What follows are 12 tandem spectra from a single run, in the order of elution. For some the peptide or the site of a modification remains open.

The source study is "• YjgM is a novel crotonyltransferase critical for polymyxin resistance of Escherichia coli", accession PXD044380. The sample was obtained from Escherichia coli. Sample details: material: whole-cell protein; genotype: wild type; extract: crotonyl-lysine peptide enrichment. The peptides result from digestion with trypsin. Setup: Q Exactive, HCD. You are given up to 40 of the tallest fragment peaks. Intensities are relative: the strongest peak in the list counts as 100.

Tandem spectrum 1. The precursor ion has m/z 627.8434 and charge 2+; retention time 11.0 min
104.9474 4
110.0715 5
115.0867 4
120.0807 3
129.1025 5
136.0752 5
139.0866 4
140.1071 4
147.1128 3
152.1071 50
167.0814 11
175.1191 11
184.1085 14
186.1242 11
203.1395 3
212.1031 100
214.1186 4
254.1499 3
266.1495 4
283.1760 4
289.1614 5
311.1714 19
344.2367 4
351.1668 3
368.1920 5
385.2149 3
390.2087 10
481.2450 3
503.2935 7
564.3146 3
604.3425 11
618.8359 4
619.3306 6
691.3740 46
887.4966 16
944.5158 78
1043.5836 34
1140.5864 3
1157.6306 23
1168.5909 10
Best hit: PNVGK(cr)STLTNR (prob. 90%)
Assigned peaks: y1 (175.1191), a2 (184.1085), internal NV-28 (186.1242), b2 (212.1031), internal NV (214.1186), internal GK(cr) (254.1499), a3 (283.1760), y2 (289.1614), b3 (311.1714), b4-17 (351.1668), b4 (368.1920), y3 (390.2087), y4 (503.2935), b5 (564.3146), y5 (604.3425), p-18(2+) (618.8359), p-17(2+) (619.3306), y6 (691.3740), y7 (887.4966), y8 (944.5158), y9 (1043.5836), y10 (1157.6306)

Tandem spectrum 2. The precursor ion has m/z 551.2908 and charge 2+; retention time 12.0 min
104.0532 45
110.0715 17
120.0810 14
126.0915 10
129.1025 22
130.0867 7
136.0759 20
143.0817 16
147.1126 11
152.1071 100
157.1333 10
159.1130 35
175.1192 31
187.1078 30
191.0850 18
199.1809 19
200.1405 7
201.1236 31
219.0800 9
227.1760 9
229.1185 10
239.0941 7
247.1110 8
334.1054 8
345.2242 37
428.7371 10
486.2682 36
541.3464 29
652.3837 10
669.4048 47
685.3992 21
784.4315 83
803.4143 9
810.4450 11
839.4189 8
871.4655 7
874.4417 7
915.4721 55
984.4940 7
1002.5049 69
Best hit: VSMDQK(cr)GLR (prob. 90%)
Assigned peaks: imm M (104.0532), a2 (159.1130), y1 (175.1192), b2 (187.1078), internal SM-28 (191.0850), internal SM (219.0800), internal SMD (334.1054), y3 (345.2242), y4 (541.3464), y5-17 (652.3837), y5 (669.4048), y6 (784.4315), y7 (915.4721), y8-18 (984.4940), y8 (1002.5049)

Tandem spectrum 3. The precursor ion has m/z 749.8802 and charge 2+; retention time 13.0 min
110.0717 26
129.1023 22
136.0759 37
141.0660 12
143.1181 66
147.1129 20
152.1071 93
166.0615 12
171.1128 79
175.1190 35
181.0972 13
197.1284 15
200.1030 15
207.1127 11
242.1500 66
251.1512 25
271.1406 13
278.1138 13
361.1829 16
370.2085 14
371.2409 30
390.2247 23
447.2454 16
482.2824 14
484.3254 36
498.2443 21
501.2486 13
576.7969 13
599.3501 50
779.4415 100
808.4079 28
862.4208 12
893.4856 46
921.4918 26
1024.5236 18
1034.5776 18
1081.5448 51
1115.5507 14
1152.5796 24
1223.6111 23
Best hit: GEGGYLLNK(cr)HGER with an M+1 precursor (prob. 90%)
Assigned peaks: imm H (110.0717), imm Y (136.0759), y1 (175.1190), y3 (361.1829), y4 (498.2443), y6 (808.4079), y7 (921.4918), y8 (1034.5776)

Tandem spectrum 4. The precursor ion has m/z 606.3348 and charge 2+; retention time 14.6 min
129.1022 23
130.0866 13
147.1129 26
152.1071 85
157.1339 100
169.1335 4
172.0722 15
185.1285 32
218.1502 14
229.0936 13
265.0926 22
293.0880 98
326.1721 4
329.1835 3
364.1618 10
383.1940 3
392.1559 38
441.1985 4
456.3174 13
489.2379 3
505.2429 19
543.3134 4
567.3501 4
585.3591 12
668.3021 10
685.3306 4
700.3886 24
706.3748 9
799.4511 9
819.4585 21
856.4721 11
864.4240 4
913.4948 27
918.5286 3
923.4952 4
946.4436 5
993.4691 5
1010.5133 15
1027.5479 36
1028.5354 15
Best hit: AINGGVDEK(cr)LK (prob. 90%)
Assigned peaks: y1-18 (129.1022), y1-17 (130.0866), y1 (147.1129), a2 (157.1339), internal NG (172.0722), b2 (185.1285), internal NGG (229.0936), internal EK(cr) (326.1721), internal DEK(cr) (441.1985), y3 (456.3174), y4-18 (567.3501), y4 (585.3591), y5 (700.3886), y6 (799.4511), y7 (856.4721), y8 (913.4948), y9-17 (1010.5133), y9 (1027.5479)

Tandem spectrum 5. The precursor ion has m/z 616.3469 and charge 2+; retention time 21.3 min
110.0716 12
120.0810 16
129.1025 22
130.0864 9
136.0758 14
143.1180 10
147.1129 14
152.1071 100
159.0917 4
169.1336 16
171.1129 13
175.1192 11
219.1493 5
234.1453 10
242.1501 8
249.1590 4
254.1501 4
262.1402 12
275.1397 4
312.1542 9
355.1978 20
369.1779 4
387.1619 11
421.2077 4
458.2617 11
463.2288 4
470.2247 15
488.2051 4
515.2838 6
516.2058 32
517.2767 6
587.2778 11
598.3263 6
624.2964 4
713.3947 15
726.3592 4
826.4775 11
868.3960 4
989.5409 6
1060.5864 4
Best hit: GLAYIK(cr)VNER with an M+1 precursor (prob. 90%)
Assigned peaks: imm Y (136.0758), a2 (143.1180), b2 (171.1129), y1 (175.1192), b3 (242.1501), y4 (517.2767), y5 (713.3947), y6 (826.4775), y7 (989.5409), y8 (1060.5864)

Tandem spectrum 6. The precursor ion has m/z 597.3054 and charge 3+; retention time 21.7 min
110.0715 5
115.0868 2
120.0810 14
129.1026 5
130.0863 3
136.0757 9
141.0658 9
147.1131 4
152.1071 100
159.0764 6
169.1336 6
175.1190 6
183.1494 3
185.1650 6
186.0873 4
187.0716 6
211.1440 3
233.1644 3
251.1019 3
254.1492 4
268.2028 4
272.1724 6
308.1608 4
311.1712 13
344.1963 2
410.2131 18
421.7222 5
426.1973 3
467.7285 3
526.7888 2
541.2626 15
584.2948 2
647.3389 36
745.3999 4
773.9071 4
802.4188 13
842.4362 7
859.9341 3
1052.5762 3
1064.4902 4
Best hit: AN(deam)GGK(cr)VIFDNNYRPR (prob. 90%)
Assigned peaks: imm F (120.0810), imm Y (136.0757), a2 (159.0764), y1 (175.1190), b2 (187.0716), internal GK(cr) (254.1492), y2 (272.1724), internal GGK(cr) (311.1712), y6(2+) (410.2131), internal N(deam)GGK(cr) (426.1973), y7(2+) (467.7285), y8(2+) (541.2626), y10(2+) (647.3389), y11(2+) (745.3999), y12(2+) (773.9071), y13(2+) (802.4188), y14(2+) (859.9341), y8-17 (1064.4902)

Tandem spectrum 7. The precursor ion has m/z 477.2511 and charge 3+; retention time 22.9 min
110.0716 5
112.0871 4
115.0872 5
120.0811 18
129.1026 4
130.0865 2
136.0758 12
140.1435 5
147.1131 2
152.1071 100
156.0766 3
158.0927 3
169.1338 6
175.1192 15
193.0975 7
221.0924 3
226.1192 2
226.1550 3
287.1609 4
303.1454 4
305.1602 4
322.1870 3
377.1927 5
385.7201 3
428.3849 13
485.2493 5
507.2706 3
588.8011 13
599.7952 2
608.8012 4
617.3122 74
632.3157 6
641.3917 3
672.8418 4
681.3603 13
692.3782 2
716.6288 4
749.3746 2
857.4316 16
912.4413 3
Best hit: K(cr)GYRPQFYFR (prob. 90%)
Assigned peaks: imm R-17 (112.0871), imm F (120.0811), imm Y (136.0758), y1-17 (158.0927), a1 (169.1338), y1 (175.1192), internal GY-28 (193.0975), internal GY (221.0924), internal PQ (226.1192), a2 (226.1550), b4(2+) (287.1609), y2-17 (305.1602), y2 (322.1870), internal GYR (377.1927), y3 (485.2493), y7(2+) (507.2706), y8(2+) (588.8011), y9-17(2+) (608.8012), y9(2+) (617.3122), y4 (632.3157), y6 (857.4316)

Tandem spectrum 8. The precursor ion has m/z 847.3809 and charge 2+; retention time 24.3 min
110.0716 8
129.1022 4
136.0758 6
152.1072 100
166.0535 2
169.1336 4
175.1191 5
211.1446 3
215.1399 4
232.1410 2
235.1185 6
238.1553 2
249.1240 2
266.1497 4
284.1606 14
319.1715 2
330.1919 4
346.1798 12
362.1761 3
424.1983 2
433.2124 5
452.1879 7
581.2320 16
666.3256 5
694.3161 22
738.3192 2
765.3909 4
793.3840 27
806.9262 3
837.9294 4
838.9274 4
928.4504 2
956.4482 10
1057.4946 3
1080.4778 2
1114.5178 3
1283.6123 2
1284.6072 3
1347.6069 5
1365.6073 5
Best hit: DAAGHELVYTGM(ox)SK(cr)M (prob. 80%); alternatively DAAGHELVYTGMSK(cr)M(ox) (prob. 5%)
Assigned peaks under the best match: imm H (110.0716), imm Y (136.0758), y2 (346.1798), y3 (433.2124), b5 (452.1879), b6 (581.2320), a7 (666.3256), b7 (694.3161), y6 (738.3192), a8 (765.3909), b8 (793.3840), a9 (928.4504), b9 (956.4482), b10 (1057.4946), b11 (1114.5178)

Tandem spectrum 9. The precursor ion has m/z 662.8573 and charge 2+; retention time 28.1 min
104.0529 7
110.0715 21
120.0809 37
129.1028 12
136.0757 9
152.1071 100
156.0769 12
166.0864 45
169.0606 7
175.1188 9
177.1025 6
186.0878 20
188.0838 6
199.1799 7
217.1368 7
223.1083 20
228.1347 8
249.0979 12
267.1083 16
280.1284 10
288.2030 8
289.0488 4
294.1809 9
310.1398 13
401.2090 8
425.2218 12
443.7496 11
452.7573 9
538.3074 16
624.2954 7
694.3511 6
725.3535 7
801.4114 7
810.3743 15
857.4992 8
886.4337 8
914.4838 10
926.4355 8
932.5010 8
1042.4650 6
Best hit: EHKPK(cr)MIIGGF (prob. 90%)
Assigned peaks: imm M (104.0529), imm H (110.0715), imm F (120.0809), y1 (166.0864), y2 (223.1083), internal IGG (228.1347), b2-18 (249.0979), b2 (267.1083), y3 (280.1284), b6-18(2+) (401.2090), internal PK(cr)M (425.2218), internal PK(cr)MI (538.3074), b6-18 (801.4114), b7-18 (914.4838), b7 (932.5010)

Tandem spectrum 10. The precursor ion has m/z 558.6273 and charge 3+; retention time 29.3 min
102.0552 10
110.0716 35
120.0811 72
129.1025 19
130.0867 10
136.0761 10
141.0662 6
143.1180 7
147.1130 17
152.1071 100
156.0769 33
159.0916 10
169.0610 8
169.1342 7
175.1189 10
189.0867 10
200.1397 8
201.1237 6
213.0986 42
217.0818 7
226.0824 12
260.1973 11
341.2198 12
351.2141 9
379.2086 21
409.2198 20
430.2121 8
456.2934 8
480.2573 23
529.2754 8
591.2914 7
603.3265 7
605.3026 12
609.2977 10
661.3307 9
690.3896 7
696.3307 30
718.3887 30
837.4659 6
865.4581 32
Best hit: AVAHPELFLSEAK(cr)GH (prob. 90%)
Assigned peaks: imm E (102.0552), imm H (110.0716), imm F (120.0811), a2 (143.1180), y1 (156.0769), internal SE-28 (189.0867), internal LS (201.1237), y2 (213.0986), internal SE (217.0818), a4 (351.2141), b4 (379.2086), y3 (409.2198), y4 (480.2573), y5-18 (591.2914), b6 (605.3026), y5 (609.2977), a7 (690.3896), y6 (696.3307), b7 (718.3887), a8 (837.4659), b8 (865.4581)

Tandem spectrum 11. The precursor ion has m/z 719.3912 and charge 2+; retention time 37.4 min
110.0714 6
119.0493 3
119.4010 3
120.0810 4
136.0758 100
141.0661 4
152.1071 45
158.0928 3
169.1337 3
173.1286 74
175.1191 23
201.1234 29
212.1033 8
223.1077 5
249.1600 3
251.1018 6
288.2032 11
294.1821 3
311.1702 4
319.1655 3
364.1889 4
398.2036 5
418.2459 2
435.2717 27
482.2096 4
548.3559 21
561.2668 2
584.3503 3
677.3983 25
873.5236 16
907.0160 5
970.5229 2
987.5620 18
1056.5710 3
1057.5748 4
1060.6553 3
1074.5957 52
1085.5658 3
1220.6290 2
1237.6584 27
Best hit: SLYSNK(cr)EIFLR (prob. 90%)
Assigned peaks: imm F (120.0810), imm Y (136.0758), y1-17 (158.0928), a2 (173.1286), y1 (175.1191), b2 (201.1234), internal YS-28 (223.1077), internal YS (251.1018), y2 (288.2032), internal NK(cr) (311.1702), b3 (364.1889), internal SNK(cr) (398.2036), y3-17 (418.2459), y3 (435.2717), y4 (548.3559), internal YSNK(cr) (561.2668), y5 (677.3983), y6 (873.5236), y7 (987.5620), y8-17 (1057.5748), y8 (1074.5957), y9-17 (1220.6290), y9 (1237.6584)

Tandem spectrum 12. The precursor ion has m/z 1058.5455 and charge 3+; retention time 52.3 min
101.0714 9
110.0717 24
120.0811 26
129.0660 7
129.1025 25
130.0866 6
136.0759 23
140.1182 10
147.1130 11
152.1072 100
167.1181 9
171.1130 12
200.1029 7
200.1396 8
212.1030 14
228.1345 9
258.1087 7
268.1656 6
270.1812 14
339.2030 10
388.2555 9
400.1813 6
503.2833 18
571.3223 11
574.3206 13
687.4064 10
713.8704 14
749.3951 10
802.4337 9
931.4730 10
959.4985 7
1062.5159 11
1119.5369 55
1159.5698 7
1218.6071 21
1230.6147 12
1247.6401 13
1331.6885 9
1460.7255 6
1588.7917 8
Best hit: VAVFTQGANAEAAK(cr)AAGAELVGM(ox)EDLADQIK with an M+1 precursor (prob. 40%)
Assigned peaks: imm Q (101.0714), imm F (120.0811), y1-18 (129.1025), y1-17 (130.0866), y1 (147.1130), b2 (171.1130), internal AAG (200.1029), internal GAE (258.1087), b3 (270.1812), internal AAK(cr) (339.2030), y3 (388.2555), y4 (503.2833), y5 (574.3206), y6 (687.4064), b14(2+) (713.8704), b15(2+) (749.3951), y7 (802.4337), y8 (931.4730), b10 (959.4985), b12 (1159.5698), b13 (1230.6147)